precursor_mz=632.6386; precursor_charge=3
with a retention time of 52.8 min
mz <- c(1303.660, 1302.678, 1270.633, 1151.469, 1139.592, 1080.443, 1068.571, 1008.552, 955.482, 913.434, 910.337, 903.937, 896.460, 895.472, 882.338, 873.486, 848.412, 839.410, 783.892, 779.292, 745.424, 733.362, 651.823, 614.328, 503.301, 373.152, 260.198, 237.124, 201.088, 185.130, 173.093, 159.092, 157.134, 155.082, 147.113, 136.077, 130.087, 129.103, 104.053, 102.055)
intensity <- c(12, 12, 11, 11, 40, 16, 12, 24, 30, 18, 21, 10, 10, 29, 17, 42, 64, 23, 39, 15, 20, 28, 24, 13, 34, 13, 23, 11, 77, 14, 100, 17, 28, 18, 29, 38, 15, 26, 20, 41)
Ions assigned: no ion series assigned
Top candidate: unassigned
Precursor neutral mass: 1894.894 Da

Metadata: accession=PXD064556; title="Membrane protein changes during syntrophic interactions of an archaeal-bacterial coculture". Organisms in this study: Nitratidesulfovibrio vulgaris str. Hildenborough and Methanococcus maripaludis S2. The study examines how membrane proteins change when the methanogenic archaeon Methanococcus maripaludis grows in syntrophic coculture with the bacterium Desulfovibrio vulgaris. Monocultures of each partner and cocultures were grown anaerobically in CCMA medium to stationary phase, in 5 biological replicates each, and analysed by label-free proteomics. Recorded for this sample: material: whole cells; medium: CCMA medium, anaerobic, 37 °C; time: stationary phase. The sample was digested using trypsin. Spectra were acquired by HCD fragmentation; the instrument was Orbitrap Exploris 480.